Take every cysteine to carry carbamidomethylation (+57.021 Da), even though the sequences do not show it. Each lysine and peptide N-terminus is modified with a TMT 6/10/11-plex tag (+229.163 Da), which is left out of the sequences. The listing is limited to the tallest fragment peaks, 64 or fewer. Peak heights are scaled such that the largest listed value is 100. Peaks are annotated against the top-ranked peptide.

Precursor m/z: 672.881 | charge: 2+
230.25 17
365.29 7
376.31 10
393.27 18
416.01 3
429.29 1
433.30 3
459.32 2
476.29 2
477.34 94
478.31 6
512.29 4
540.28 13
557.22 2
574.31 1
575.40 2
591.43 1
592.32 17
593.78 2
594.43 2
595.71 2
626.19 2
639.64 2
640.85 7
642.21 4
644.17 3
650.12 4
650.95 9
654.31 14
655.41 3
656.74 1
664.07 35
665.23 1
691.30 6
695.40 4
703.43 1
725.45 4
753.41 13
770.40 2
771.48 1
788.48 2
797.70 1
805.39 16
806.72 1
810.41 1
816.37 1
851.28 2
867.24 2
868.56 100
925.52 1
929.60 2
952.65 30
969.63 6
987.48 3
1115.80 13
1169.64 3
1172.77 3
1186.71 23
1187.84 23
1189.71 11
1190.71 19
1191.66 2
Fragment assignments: b5 (868.56); y2 (477.34); p-H2O++ (664.07); y6 (952.65); b1 (393.27); y3 (592.32); y5 (805.39); b3 (654.31); b4 (753.41); b2 (540.28); y1 (376.31); a1 (365.29); y2 isotope (478.31); b6 (969.63); y4 (691.30); a2 (512.29); a4 (725.45); b3 isotope (655.41)
Suggested sequence: YFNVDTK (near certain)
Formula: C57[13C]8H99N11[15N]2O17
Explained intensity: 67%
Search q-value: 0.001
Taxon: Paratrimastix pyriformis

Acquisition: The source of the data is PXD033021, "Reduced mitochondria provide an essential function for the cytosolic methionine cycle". Sample organism: Paratrimastix pyriformis. Differential centrifugation fractions (9 pellets plus cytosol); SP3 trypsin digestion; TMT10plex labelling; pooled and high-pH reversed-phase fractionated into 8 fractions; nanoLC on 50 cm EASY-Spray column, Orbitrap Fusion SPS-MS3. Conditions of this sample: material: cells; tmt channels: differential centrifugation subcellular fractions (LOPIT). Digestion protease: trypsin. The peptide ions were fragmented by CID; the mass spectrometer was Orbitrap Fusion. MS2 resolution: low (0.5 m/z tolerance).